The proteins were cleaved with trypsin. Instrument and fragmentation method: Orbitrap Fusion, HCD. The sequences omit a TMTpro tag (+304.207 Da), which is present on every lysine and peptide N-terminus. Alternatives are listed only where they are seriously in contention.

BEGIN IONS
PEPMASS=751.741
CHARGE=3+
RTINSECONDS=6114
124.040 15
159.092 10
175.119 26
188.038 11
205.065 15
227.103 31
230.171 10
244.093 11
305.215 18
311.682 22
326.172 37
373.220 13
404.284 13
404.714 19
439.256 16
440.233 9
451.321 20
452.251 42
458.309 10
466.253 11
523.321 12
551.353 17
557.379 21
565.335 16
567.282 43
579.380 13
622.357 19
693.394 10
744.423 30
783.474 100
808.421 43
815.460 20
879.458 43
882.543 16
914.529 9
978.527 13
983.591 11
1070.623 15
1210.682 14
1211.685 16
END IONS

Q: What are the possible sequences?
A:
- VFHGADSDIEWLQK	highly likely

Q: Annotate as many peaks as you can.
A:
159.09 immonium W
305.22 tag ion
373.22 b4++
404.28 b1
451.32 y1
466.25 b6++
551.35 b2
567.28 b8++
579.38 y2

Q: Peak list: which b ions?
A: b1, b2, b4, b6 and b8.

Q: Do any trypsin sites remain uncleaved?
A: No missed cleavages.

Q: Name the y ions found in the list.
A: y1 and y2.

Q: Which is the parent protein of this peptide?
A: Exosome complex component 10 (Exosc10, D4A1X2), residues 364 to 377.